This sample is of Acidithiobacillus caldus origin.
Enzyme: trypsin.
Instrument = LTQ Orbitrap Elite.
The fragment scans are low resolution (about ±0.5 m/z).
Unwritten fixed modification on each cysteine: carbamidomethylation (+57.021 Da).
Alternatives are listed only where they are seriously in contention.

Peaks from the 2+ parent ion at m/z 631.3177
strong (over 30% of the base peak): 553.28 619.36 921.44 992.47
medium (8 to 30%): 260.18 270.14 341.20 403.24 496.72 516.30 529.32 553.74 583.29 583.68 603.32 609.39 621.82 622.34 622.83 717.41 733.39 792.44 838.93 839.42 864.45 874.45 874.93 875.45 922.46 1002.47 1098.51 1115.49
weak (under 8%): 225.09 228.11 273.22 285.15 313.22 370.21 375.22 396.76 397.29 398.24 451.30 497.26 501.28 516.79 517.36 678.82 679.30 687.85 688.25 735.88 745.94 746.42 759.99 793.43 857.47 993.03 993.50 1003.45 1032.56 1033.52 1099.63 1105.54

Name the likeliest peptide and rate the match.
  GVIAGMNPM[Oxidation]DLK, 0.95

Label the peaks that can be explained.
260.18	y2
270.14	b3
313.22	a4
341.20	b4
370.21	a5
375.22	y3
398.24	b5
496.72	y9²⁺
501.28	a6
529.32	b6
553.28	y10²⁺
619.36	y5
622.34	precursor-H2O²⁺
733.39	y6
864.45	y7
921.44	y8
922.46	y8 iso1
992.47	y9
1002.47	b10
1003.45	b10 iso1
1098.51	b11-NH3
1099.63	b11-NH3 iso1
1105.54	y10
1115.49	b11

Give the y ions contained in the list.
y2, y3, y5, y6, y7, y8, y9 and y10.

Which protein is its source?
Chaperonin GroEL (groEL, A0A1E7YW66), residues 106 to 117.

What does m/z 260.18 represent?
m/z 260.18 = y2; the last 2 residues (LK), charge 1+.

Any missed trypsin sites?
Zero missed sites.